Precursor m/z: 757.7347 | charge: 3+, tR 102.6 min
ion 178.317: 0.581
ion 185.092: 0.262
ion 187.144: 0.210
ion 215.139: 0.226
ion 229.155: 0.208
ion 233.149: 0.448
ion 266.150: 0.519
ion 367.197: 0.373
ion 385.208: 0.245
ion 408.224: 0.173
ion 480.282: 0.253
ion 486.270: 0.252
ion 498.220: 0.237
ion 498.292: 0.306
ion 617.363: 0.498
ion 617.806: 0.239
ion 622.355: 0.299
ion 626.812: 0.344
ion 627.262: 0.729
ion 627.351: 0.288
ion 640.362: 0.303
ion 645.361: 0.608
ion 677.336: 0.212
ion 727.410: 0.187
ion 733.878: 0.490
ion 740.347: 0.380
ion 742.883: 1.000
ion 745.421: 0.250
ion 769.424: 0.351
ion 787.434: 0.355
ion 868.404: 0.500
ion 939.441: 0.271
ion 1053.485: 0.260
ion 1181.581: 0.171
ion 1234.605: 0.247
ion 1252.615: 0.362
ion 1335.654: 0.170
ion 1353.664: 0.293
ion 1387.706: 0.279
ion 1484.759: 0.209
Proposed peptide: AAPSVTLFPPSSEELQANKATL
Probability correct: 90%
Mods: none
Formula: C101H163N25O34
Precursor mass error: +1.3 ppm
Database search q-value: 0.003
Order not fixed by the main ion series: A1-L7, P10-L15, A17-A20, T21-L22
Assigned peaks:
y14 2+	742.883
internal PPSSEE	627.262
internal PSVTLF	645.361
y6	617.363
y14-H2O 2+	733.878
y2	233.149
b8	787.434
b8-H2O	769.424
internal PSVTL	498.292
b7	640.362
b7-H2O	622.355
y13	1387.706
y7	745.421
internal PSVT	385.208
internal PPSSE	498.220
y2-H2O	215.139
y14	1484.759
y7-H2O	727.410
b5-H2O	408.224

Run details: Sample origin: Homo sapiens. Experimental condition: method: Orbitrap Fusion Lumos, chymotrypsin digest, EThcD. Proteins were digested with chymotrypsin. Fragmentation method: HCD.